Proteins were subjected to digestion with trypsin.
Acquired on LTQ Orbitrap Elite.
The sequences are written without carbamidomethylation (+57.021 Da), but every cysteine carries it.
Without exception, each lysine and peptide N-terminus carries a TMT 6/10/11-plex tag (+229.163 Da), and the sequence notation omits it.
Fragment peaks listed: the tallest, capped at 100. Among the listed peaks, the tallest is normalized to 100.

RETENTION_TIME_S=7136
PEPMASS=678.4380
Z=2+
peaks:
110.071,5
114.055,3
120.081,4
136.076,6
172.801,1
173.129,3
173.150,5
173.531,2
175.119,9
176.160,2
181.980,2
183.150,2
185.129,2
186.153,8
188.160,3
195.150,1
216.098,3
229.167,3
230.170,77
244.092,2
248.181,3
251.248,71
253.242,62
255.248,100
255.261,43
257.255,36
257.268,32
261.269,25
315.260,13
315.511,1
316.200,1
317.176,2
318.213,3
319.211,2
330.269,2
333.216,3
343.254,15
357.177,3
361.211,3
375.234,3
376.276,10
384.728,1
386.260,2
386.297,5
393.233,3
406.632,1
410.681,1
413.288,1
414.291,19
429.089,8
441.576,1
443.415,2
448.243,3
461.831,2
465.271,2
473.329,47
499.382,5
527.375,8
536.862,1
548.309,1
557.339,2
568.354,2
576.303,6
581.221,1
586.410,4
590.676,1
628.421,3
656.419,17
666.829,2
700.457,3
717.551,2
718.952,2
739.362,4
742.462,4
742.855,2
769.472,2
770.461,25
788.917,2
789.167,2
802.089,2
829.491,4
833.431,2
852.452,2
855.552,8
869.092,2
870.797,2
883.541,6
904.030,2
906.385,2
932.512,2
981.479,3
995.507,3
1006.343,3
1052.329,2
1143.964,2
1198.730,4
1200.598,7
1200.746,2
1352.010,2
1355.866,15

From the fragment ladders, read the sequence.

The precursor at m/z 678.4380, charge 2+, has a neutral mass of 1354.861 Da.

Starting from water plus a proton (19.018), the y series reads from the C-terminus:
y1 376.276: +357.258 = K(+229.16)
y2 473.329: +97.053 = P
y3 586.410: +113.081 = L/I
y4 700.457: +114.047 = N
y5 829.491: +129.034 = E
Beyond the last y ion, up to the whole peptide (MH+): 526.38 = a gap, left open

b ladder (N-terminus first), start = proton (1.007):
b1 343.254: +342.247 = L/I with the terminal +229.16
b2 414.291: +71.037 = A
b3 527.375: +113.084 = L/I
b4 656.419: +129.044 = E
b5 770.461: +114.042 = N
b6 883.541: +113.080 = L/I
Between the last b ion and the whole peptide (MH+ - H2O): 454.32 = possibly K(+229.16) + P (order not shown)

LALENLPK matches; calculated mass 1354.859 Da. Note that the steps do not separate L from I.

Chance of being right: 0.99
Identified fragments:
* 230.170 = whole tag
* 315.260 = a1
* 343.254 = b1
* 357.177 = LEN internal
* 376.276 = y1
* 386.297 = a2
* 414.291 = b2
* 473.329 = y2
* 499.382 = a3
* 527.375 = b3
* 586.410 = y3
* 628.421 = a4
* 656.419 = b4
* 700.457 = y4
* 742.462 = a5
* 770.461 = b5
* 829.491 = y5
* 855.552 = a6
* 883.541 = b6
* 1355.866 = p